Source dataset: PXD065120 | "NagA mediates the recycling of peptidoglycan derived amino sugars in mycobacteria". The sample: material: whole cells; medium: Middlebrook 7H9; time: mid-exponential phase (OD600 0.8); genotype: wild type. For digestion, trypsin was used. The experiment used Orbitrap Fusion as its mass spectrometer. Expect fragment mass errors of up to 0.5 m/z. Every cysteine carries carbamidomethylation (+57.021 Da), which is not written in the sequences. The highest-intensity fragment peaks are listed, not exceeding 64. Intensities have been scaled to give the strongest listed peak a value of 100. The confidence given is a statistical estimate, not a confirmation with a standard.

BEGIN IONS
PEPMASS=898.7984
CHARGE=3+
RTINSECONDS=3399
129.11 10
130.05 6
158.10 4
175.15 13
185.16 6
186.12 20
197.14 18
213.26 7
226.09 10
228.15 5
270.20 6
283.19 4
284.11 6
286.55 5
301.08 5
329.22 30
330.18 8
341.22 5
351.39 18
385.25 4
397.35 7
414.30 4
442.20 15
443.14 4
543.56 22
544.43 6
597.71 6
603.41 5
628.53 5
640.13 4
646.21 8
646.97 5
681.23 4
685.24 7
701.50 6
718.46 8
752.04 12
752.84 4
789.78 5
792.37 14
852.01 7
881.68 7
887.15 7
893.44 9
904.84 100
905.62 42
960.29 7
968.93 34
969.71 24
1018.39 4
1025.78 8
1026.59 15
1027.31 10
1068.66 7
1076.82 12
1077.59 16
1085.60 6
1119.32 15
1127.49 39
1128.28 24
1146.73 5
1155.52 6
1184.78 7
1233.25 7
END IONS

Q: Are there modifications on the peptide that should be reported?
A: Yes. To report: acetylation on the N-terminus.

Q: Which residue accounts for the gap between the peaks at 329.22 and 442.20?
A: The peaks are 112.98 apart, matching leucine or isoleucine (L/I) with residue mass 113.08.

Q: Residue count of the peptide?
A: 26 amino acid residues.

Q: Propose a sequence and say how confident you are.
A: [+42.0106]-TANITTDKPQGAGAAGLPTADELRQR
Certainty: firm, 99%

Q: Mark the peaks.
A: 158.10 (y1-NH3); 175.15 (y1); 197.14 (b2-H2O); 329.22 (b3); 351.39 (y5 2+); 414.30 (a4); 442.20 (b4); 443.14 (b4 iso1); 543.56 (y9 2+ or b5); 628.53 (y11 2+); 701.50 (y5); 752.04 (y22 3+); 792.37 (y16 2+ or b24-H2O 3+); 904.84 (y18 2+ or b19 2+); 968.93 (y19 2+); 1076.82 (y21 2+); 1085.60 (y9); 1127.49 (y22 2+)

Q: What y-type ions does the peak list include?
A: y1, y5, y9, y11, y19, y21 and y22.

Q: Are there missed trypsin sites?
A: 1; cleavage was missed after R24.

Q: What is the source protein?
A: aldehyde dehydrogenase (NAD(+)) (pcd, I7G4T8), residues 2 to 27.

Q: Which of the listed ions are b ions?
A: b3 and b4.